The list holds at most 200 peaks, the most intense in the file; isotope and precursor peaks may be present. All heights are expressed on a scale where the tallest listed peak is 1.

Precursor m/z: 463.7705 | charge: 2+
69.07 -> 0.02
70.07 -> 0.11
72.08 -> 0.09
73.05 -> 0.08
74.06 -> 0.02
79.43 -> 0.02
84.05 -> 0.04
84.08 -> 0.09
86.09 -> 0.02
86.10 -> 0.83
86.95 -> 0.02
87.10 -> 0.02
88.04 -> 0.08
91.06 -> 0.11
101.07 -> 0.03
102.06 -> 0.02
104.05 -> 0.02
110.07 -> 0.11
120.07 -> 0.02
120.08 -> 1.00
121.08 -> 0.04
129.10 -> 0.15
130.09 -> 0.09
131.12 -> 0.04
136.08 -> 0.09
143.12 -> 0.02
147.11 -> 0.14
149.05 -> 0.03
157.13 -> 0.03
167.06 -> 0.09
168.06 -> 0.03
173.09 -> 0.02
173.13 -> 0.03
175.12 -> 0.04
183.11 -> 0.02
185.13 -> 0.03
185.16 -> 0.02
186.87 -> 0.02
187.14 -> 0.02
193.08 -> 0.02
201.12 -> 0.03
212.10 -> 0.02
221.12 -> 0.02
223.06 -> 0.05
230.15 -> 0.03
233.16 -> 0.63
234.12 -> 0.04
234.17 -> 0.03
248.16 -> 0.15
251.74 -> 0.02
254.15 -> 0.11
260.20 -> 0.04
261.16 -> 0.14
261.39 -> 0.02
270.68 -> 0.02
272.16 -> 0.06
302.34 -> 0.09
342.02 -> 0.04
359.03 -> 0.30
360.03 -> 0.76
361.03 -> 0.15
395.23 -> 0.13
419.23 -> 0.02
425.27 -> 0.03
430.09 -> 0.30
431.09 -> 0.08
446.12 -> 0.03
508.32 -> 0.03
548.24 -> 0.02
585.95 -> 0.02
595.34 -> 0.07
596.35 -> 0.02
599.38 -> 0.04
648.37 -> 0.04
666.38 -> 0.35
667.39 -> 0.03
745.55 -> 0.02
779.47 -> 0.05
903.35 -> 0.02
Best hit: FLASIFTK
Chance of being right: 99%
Mods: none; Molecular formula: C46H71N9O11; Calculated mass: 925.5273 Da; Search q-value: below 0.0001; From protein: Uncharacterized protein (QR46_3905, A0A132NQ25); Organism: Giardia duodenalis; Measured neutral mass: 925.526 Da
Peak labels: 147.11: y1; 248.16: y2; 395.23: y3; 508.32: y4; 595.34: y5; 666.38: y6; 779.47: y7; 261.16: b2; 419.23: b4; 129.10: y1-H2O; 130.09: y1-NH3; 230.15: y2-H2O; 648.37: y6-H2O; 233.16: a2; 157.13: internal-LA-CO; 173.13: internal-SI-CO; 183.11: internal-SI-H2O; 185.13: internal-LA; 201.12: internal-SI; 254.15: internal-LAS-H2O; 272.16: internal-LAS; 74.06: imm. T; 84.08: imm. K-NH3; 86.10: imm. L/I; 120.08: imm. F; 87.10: imm. L/I isotope; 121.08: imm. F isotope; 234.17: a2 isotope; 596.35: y5 isotope

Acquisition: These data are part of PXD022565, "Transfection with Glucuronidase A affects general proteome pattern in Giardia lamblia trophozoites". The material is from Giardia duodenalis assemblage B. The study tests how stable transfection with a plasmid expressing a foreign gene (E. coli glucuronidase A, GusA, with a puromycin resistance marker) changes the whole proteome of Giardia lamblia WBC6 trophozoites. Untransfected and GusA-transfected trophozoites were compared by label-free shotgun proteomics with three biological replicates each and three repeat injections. Sample conditions: strain: WBC6; material: trophozoites; genotype: wild type (untransfected); medium: modified TYI-S-33. Protein cleavage by trypsin. The mass spectrometer used was Q Exactive HF, with HCD as the fragmentation method.